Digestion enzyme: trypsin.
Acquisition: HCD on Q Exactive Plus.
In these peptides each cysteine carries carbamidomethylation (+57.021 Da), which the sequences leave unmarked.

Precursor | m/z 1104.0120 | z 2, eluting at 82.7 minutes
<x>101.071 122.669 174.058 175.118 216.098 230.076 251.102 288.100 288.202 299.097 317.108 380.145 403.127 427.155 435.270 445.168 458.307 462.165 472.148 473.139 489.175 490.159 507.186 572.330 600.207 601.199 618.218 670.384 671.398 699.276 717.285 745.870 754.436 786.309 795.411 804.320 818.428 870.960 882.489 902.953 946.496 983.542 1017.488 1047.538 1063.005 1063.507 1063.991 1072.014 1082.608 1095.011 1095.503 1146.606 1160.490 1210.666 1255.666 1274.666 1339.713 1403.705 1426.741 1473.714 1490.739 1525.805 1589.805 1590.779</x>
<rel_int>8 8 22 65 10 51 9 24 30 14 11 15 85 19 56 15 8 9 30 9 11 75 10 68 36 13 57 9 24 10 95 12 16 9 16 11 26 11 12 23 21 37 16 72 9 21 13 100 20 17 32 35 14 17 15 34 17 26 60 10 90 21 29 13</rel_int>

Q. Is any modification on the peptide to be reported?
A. Yes, it is modified: acetylation on the N-terminus and oxidation on M13.

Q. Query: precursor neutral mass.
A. 2206.009 Da, the result of (m/z minus 1.00728) times 2.

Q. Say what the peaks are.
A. 175.118 y1, 288.202 y2, 435.270 y3, 572.330 y4, 671.398 y5, 818.428 y6, 946.496 y7, 1047.538 y8, 1146.606 y9, 1274.666 y10, 1403.705 y11, 1490.739 y12, 745.870 y12^2, 1589.805 y13, 795.411 y13^2, 902.953 y15^2, 1017.488 y17^2, 174.058 b1, 288.100 b2, 403.127 b3, 490.159 b4, 618.218 b5, 717.285 b6, 804.320 b7, 1160.490 b10, 754.436 y6-CH4SO, 882.489 y7-CH4SO, 983.542 y8-CH4SO, 1082.608 y9-CH4SO, 1210.666 y10-CH4SO, 1339.713 y11-CH4SO, 1426.741 y12-CH4SO, 1473.714 y12-NH3, 1525.805 y13-CH4SO, 472.148 b4-H2O, 600.207 b5-H2O, 699.276 b6-H2O, 786.309 b7-H2O, 462.165 a4, 1072.014 p-CH4SO^2, 1095.011 p-H2O^2, 1095.503 p-NH3^2, 216.098 int(SQ), 230.076 int(ND), 299.097 int(NDS-H2O), 317.108 int(NDS), 445.168 int(NDSQ), 101.071 imm. Q

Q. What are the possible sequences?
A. (ac)-MNDSQVSEQVTQM(ox)VHFIR (99%)

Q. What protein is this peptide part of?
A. Uncharacterized protein (AXG93_1660s1330, A0A176VR39), residues 1 to 18 (shared; other genes: 1).

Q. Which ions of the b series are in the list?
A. b1, b2, b3, b4, b5, b6, b7 and b10.